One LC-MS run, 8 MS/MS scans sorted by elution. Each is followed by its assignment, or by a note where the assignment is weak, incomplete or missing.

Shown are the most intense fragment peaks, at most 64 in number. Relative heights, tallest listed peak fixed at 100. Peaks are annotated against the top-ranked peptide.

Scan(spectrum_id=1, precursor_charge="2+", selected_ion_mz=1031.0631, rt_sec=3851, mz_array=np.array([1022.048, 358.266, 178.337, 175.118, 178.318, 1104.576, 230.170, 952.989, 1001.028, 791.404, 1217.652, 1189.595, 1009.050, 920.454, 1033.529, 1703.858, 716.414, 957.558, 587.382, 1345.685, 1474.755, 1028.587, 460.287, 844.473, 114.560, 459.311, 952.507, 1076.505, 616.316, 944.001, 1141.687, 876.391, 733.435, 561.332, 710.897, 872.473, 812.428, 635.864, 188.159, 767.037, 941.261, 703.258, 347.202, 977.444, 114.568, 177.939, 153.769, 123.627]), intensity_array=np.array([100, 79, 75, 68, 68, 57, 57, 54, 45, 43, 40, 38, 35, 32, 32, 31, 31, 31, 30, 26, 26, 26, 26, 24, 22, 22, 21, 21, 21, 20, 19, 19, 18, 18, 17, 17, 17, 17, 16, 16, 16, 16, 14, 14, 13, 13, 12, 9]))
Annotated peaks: y1 at 175.12, y3 at 347.20, y4 at 460.29, y7 at 791.40, y8 at 920.45, y9 at 1033.53, y10 at 1104.58, y11 at 1217.65, y13 at 1474.76, y15 at 1703.86, b2 at 459.31, b4 at 716.41, b5 at 844.47, b6 at 957.56, b7 at 1028.59, b8 at 1141.69, b9++ at 635.86, b15++ at 944.00, p-H2O++ at 1022.05, cleaved tag at 230.17
Rank 1: K[TMT6plex]TQEQLALEMAELTAR
Match confidence: 0.90
Other candidates: [TMT6plex]-KTQEQLALEMAELTAR (prob. 0.10)
The fragments leave the site open.
Formula: C85[13C]4H154N23[15N]O29S
Share of listed intensity explained: 48%

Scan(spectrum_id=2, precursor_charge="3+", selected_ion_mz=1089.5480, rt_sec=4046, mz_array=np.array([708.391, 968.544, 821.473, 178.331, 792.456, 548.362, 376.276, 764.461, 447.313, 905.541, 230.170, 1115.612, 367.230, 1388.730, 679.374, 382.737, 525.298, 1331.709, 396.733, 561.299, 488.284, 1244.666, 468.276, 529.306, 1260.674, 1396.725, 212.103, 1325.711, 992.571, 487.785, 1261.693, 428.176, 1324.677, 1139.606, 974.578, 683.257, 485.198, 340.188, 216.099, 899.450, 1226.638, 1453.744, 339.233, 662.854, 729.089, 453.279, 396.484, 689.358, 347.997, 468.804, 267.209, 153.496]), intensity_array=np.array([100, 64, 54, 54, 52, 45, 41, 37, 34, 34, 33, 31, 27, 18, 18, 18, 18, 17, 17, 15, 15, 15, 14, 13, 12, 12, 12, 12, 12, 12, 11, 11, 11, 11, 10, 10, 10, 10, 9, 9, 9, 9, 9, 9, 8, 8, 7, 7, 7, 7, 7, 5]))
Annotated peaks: y1 at 376.28, y2 at 447.31, y3 at 548.36, y4 at 708.39, y5 at 821.47, y6 at 968.54, y7 at 1115.61, b1 at 367.23, b2 at 468.28, b3 at 525.30, b5 at 679.37, b5++ at 340.19, b6 at 792.46, b6++ at 396.73, b7 at 905.54, b7++ at 453.28, b8 at 992.57, b9 at 1139.61, b11 at 1324.68, b11++ at 662.85, y8-NH3 at 1226.64, b8-H2O++ at 487.79, b9-H2O++ at 561.30, b12-H2O++ at 689.36, a1 at 339.23, a6 at 764.46, internal PN at 212.10, internal NT at 216.10, internal PNTN[Deamidated] at 428.18, internal PNTN[Deamidated]G at 485.20, cleaved tag at 230.17
Rank 1: [TMT6plex]-HTGPGILSM[Oxidation]ANAGPNTN[Deamidated]GSQFFIC[Carbamidomethyl]TAK[TMT6plex]
Match confidence: 0.55
Other candidates: [TMT6plex]-HTGPGILSM[Oxidation]ANAGPNTNGSQ[Deamidated]FFIC[Carbamidomethyl]TAK[TMT6plex] (prob. 0.20); [TMT6plex]-HTGPGILSM[Oxidation]ANAGPN[Deamidated]TNGSQFFIC[Carbamidomethyl]TAK[TMT6plex] (prob. 0.15)
The fragments leave the site open.

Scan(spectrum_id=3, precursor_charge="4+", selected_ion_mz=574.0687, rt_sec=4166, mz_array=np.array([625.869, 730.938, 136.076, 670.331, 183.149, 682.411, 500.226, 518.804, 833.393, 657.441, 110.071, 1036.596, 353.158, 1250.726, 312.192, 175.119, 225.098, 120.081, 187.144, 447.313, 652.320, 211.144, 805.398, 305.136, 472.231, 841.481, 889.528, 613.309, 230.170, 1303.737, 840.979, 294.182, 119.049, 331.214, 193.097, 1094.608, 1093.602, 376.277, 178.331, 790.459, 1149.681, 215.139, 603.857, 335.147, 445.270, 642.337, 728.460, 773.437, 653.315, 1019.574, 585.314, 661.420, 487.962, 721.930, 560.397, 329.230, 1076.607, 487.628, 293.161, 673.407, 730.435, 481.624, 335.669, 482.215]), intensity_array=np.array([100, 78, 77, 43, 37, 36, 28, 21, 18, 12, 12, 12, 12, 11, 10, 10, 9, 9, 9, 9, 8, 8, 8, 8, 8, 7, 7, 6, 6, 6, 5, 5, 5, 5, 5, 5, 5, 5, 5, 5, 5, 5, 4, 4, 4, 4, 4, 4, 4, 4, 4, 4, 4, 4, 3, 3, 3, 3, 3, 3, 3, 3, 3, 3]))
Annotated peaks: y1 at 175.12, y3 at 661.42, y3++ at 331.21, y4 at 790.46, y5 at 889.53, y5++ at 445.27, y6 at 1036.60, y6++ at 518.80, y7 at 1149.68, y8 at 1250.73, y8++ at 625.87, y9++ at 682.41, y10++ at 730.94, y10+++ at 487.63, y12++ at 840.98, b2 at 225.10, b3 at 353.16, b4 at 500.23, b5 at 613.31, b6 at 670.33, b6++ at 335.67, b7 at 833.39, y4-NH3 at 773.44, y6-NH3 at 1019.57, y9-H2O++ at 673.41, y10-H2O++ at 721.93, b3-H2O at 335.15, b4-H2O at 482.22, b6-H2O at 652.32, a4 at 472.23, a5 at 585.31, a6 at 642.34, a7 at 805.40, internal PI-CO at 183.15, internal IT-CO at 187.14, internal PI at 211.14, internal IT at 215.14, internal PIT-H2O at 294.18, internal PIT at 312.19, imm(H) at 110.07, imm(F) at 120.08, imm(Y) at 136.08, cleaved tag at 230.17, y10+++ iso1 at 487.96, y12++ iso1 at 841.48
Rank 1: HSQFIGYPITLFVEK[TMT6plex]ER
Match confidence: 0.99
Formula: C105[13C]4H166N25[15N]O28
Share of listed intensity explained: 88%

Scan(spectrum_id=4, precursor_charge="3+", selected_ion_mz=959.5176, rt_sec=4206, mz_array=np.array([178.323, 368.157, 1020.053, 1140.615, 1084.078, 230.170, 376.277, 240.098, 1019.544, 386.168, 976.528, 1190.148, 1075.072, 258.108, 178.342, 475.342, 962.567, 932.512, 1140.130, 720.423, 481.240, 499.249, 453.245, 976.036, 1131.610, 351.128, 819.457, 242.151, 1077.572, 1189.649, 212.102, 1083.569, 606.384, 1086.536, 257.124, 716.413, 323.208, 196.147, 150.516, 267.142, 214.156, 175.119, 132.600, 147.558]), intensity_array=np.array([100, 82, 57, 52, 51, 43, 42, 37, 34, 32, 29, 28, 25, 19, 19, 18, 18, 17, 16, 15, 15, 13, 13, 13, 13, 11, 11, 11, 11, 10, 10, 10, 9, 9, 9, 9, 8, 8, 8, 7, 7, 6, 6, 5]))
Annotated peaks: y1 at 376.28, y2 at 475.34, y3 at 606.38, y4 at 720.42, y6 at 962.57, y7 at 1077.57, y13++ at 932.51, y14++ at 976.04, y15++ at 1019.54, y16++ at 1083.57, y17++ at 1140.13, y18++ at 1189.65, b2 at 258.11, b3 at 386.17, b4 at 499.25, y16-NH3++ at 1075.07, y17-NH3++ at 1131.61, b2-H2O at 240.10, b3-H2O at 368.16, b4-H2O at 481.24, internal QI-CO at 214.16, internal QI at 242.15, internal QQ at 257.12, cleaved tag at 230.17, y15++ iso1 at 1020.05, y18++ iso1 at 1190.15
Rank 1: EQQIVIQSSGGLSK[TMT6plex]DDIENMVK[TMT6plex]
Match confidence: 0.99
Formula: C117[13C]8H212N30[15N]2O42S
Share of listed intensity explained: 63%

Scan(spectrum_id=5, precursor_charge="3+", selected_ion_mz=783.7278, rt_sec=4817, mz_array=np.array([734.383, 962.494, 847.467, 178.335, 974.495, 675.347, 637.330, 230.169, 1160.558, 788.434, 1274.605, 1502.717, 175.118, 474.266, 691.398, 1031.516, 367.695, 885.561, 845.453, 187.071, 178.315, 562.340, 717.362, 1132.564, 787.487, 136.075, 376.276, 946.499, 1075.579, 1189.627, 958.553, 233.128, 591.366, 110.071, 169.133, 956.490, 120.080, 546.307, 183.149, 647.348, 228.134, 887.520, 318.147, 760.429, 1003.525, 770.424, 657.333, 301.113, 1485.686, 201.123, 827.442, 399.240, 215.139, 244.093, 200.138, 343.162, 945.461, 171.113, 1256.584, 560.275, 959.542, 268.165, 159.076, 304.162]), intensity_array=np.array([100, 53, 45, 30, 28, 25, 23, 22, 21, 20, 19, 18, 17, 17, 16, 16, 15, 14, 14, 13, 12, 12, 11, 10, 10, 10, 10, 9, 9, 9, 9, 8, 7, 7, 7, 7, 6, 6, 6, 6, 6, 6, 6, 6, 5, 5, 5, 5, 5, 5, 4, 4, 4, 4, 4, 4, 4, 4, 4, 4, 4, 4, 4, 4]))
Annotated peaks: y1 at 175.12, y2 at 304.16, y4 at 474.27, y5 at 637.33, y6 at 734.38, y6++ at 367.70, y7 at 847.47, y8 at 962.49, y9 at 1075.58, y10 at 1189.63, b3 at 399.24, b4 at 546.31, b5 at 675.35, b6 at 788.43, b7 at 845.45, b8 at 974.50, b9 at 1031.52, b10 at 1160.56, b11 at 1274.61, b13 at 1502.72, y6-NH3 at 717.36, y8-NH3 at 945.46, b5-H2O at 657.33, b6-H2O at 770.42, b7-H2O at 827.44, b8-H2O at 956.49, b11-H2O at 1256.58, b13-NH3 at 1485.69, a2 at 215.14, a5 at 647.35, a8 at 946.50, a9 at 1003.53, a10 at 1132.56, internal GE-CO at 159.08, internal IG at 171.11, internal GE at 187.07, internal NL-CO at 200.14, internal NL at 228.13, internal EN at 244.09, internal GEN at 301.11, internal PYG at 318.15, internal NLD at 343.16, internal PYGLE at 560.28, imm(F) at 120.08, imm(Y) at 136.08
Rank 1: ELRFEIGEGENLDLPYGLER
Match confidence: 0.99
Formula: C104H161N27O35
Share of listed intensity explained: 76%

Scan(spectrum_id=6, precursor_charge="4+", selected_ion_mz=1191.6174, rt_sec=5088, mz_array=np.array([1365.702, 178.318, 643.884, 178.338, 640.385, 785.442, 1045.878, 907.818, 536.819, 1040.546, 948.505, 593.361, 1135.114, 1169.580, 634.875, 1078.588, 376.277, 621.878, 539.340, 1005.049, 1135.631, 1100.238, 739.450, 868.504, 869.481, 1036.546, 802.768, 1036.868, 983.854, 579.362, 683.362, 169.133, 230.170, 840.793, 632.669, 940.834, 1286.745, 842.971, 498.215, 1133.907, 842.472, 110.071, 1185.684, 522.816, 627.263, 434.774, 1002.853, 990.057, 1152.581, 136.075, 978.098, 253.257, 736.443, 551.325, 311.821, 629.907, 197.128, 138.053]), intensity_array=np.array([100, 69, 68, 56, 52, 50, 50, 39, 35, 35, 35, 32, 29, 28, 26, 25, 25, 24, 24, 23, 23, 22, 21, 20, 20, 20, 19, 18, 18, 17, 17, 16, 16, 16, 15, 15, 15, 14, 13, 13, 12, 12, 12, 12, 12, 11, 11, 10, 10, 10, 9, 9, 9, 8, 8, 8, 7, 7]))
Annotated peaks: y1 at 376.28, y2 at 539.34, y3 at 640.39, y4 at 739.45, y5 at 868.50, y7 at 1040.55, y8 at 1169.58, y10 at 1365.70, y10++ at 683.36, b4++ at 434.77, b6++ at 536.82, b7++ at 593.36, b8 at 1286.75, b8++ at 643.88, b11++ at 785.44, b13++ at 842.47, b15++ at 948.51, b15+++ at 632.67, b16++ at 1005.05, b17++ at 1078.59, b18++ at 1135.11, b19+++ at 802.77, b21+++ at 869.48, b22+++ at 907.82, b23+++ at 940.83, b24+++ at 983.85, b25+++ at 1002.85, b26+++ at 1045.88, b27+++ at 1100.24, y8-NH3 at 1152.58, b8-H2O++ at 634.88, internal VP-CO at 169.13, internal VP at 197.13, internal PVEGDE at 627.26, imm(H) at 110.07, imm(Y) at 136.08, cleaved tag at 230.17, b13++ iso1 at 842.97
Rank 1: [TMT6plex]-SK[TMT6plex]GHGFITPADGGPDIFLHISDVEGEYVPVEGDEVTYK[TMT6plex] selected as M+1
Match confidence: 0.99
Formula: C208[13C]12H332N47[15N]3O67
Share of listed intensity explained: 73%

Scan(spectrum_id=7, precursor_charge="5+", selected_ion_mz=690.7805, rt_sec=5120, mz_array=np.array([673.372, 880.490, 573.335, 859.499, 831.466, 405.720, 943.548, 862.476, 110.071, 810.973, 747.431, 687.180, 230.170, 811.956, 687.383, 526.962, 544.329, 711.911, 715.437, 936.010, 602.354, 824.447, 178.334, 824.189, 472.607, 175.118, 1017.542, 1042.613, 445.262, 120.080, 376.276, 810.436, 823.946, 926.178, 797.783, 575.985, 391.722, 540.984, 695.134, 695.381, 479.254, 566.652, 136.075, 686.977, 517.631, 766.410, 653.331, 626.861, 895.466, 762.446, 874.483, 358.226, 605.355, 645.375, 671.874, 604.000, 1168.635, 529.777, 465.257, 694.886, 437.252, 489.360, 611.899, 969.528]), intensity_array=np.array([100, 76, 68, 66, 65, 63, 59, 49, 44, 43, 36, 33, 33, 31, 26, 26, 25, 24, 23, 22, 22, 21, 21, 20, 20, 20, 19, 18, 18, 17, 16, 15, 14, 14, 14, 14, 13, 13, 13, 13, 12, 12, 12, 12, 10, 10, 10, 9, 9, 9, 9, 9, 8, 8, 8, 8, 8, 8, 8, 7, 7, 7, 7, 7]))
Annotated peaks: y1 at 175.12, y3 at 437.25, y5 at 653.33, y6 at 766.41, y8++ at 626.86, y10++ at 711.91, y11++ at 747.43, y12++ at 811.96, y13++ at 862.48, y14++ at 936.01, y15++ at 1017.54, y16+++ at 797.78, y17+++ at 831.47, y18+++ at 880.49, y19+++ at 926.18, b1 at 358.23, b2 at 445.26, b3 at 544.33, b4 at 673.37, b5 at 810.44, b5++ at 405.72, b6++ at 479.25, b7++ at 529.78, b8+++ at 472.61, b9+++ at 526.96, b10+++ at 575.99, a4 at 645.38, p-H2O^5 at 686.98, p-NH3^5 at 687.18, imm(H) at 110.07, imm(F) at 120.08, imm(Y) at 136.08, cleaved tag at 230.17, p-NH3^5 iso1 at 687.38
Rank 1: [TMT6plex]-QSVEHFTK[TMT6plex]YFTEAGLK[TMT6plex]ELSEYVR selected as M+1
Match confidence: 0.99
Formula: C150[13C]12H249N34[15N]3O45
Share of listed intensity explained: 62%

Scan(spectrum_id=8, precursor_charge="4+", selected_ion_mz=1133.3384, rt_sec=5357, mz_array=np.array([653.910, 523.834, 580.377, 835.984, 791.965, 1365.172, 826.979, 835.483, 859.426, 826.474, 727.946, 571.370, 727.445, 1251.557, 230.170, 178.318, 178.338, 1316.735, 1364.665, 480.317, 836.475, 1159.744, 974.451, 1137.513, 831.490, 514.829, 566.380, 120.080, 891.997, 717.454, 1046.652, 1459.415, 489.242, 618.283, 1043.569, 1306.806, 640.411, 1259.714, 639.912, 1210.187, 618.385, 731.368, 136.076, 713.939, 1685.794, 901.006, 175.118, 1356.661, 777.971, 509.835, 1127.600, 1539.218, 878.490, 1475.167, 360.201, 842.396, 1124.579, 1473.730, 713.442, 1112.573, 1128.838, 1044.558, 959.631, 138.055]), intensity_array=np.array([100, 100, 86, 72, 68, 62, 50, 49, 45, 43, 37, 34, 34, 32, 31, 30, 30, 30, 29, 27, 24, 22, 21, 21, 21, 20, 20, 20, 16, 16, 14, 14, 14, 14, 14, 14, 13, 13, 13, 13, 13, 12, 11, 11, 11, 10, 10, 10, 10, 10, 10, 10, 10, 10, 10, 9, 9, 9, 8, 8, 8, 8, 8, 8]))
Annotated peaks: y1 at 175.12, y3 at 360.20, y4 at 489.24, y5 at 618.28, y6 at 731.37, y7 at 859.43, y8 at 974.45, y9 at 1137.51, y10 at 1251.56, y14 at 1685.79, b5 at 959.63, b5++ at 480.32, b6 at 1046.65, b6++ at 523.83, b7 at 1159.74, b7++ at 580.38, b8 at 1306.81, b8++ at 653.91, b9++ at 727.45, b10++ at 791.97, b11++ at 835.48, b12++ at 901.01, y7-NH3 at 842.40, b6-H2O++ at 514.83, b7-H2O++ at 571.37, b11-H2O++ at 826.47, b11-NH3++ at 826.98, b12-H2O++ at 892.00, internal PYK[TMT6plex] at 618.39, internal PYK[TMT6plex]V at 717.45, internal PYK[TMT6plex]VN at 831.49, imm(F) at 120.08, imm(Y) at 136.08, cleaved tag at 230.17, b9++ iso1 at 727.95, b11++ iso1 at 835.98
Rank 1: [TMT6plex]-K[TMT6plex]ISATSIFFESMPYK[TMT6plex]VNPDTGYINYDQLEENAR selected as M+2
Match confidence: 0.65
Other candidates: [TMT6plex]-K[TMT6plex]ISATSIFFESMPYK[TMT6plex]VN[Deamidated]PDTGYINYDQLEENAR selected as M+1 (prob. 0.30)
The extra dalton could be deamidation or an isotope peak.

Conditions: The origin of the sample is Homo sapiens. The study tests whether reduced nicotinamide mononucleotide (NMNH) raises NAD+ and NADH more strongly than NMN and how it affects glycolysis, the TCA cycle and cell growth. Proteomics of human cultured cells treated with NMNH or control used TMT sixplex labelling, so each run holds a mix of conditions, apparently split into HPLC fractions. Conditions of this sample: material: cultured cells. Protease used: trypsin. Which instrument and fragmentation? Orbitrap Fusion Lumos and HCD.